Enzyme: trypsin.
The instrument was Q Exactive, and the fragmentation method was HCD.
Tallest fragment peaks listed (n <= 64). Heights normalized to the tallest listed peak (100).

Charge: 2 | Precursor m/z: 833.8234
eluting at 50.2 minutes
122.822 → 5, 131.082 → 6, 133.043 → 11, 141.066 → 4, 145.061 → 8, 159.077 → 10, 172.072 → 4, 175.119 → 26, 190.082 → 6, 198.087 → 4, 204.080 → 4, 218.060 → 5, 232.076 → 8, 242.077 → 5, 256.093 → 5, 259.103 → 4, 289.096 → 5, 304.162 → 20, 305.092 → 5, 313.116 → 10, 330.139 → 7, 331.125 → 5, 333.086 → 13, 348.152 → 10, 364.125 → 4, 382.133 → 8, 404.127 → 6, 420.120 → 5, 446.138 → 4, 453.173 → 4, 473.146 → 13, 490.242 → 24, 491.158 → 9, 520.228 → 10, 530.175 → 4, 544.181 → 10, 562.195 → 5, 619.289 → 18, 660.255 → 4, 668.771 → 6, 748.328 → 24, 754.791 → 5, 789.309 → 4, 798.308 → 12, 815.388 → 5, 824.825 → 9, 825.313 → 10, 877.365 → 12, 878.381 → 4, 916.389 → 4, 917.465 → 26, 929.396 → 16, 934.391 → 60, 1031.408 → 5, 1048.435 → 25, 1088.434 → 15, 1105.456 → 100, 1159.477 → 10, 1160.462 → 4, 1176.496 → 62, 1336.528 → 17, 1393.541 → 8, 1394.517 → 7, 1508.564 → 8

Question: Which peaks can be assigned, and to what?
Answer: 131.082 -> a2 | 133.043 -> immonium C(cam) | 141.066 -> b2-H2O | 159.077 -> b2 | 172.072 -> GN internal | 175.119 -> y1 | 204.080 -> C(+57.02)A-CO internal | 218.060 -> GC(+57.02) internal | 232.076 -> C(+57.02)A internal | 256.093 -> b3-H2O | 289.096 -> GC(+57.02)A internal | 304.162 -> y2 | 313.116 -> b4-H2O | 331.125 -> b4 | 333.086 -> N(+0.98)GC(+57.02) internal | 404.127 -> N(+0.98)GC(+57.02)A internal | 420.120 -> SN(+0.98)GC(+57.02) internal | 473.146 -> b5-H2O | 490.242 -> y3 | 491.158 -> b5 | 544.181 -> b6-H2O | 562.195 -> b6 | 619.289 -> y4 | 660.255 -> y11-NH3++ | 668.771 -> y11++ | 748.328 -> y5 | 754.791 -> y13++ | 789.309 -> y14-H2O++ | 798.308 -> y14++ | 824.825 -> parent-H2O++ | 825.313 -> parent-NH3++ | 877.365 -> y6 | 916.389 -> y7-H2O | 934.391 -> y7 | 1031.408 -> y8-NH3 | 1048.435 -> y8 | 1088.434 -> y9-NH3 | 1105.456 -> y9 | 1159.477 -> y10-NH3 | 1176.496 -> y10 | 1336.528 -> y11 | 1393.541 -> y12 | 1508.564 -> y13

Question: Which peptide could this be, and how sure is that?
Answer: ASN(+0.98)GC(+57.02)AGNGEEEWER
Reliability: very high
Alternatives: none found

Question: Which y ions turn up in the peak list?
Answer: y1, y2, y3, y4, y5, y6, y7, y8, y9, y10, y11, y12, y13 and y14.

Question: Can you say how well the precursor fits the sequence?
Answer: theoretical_mz=833.8235; error=-0.2 ppm.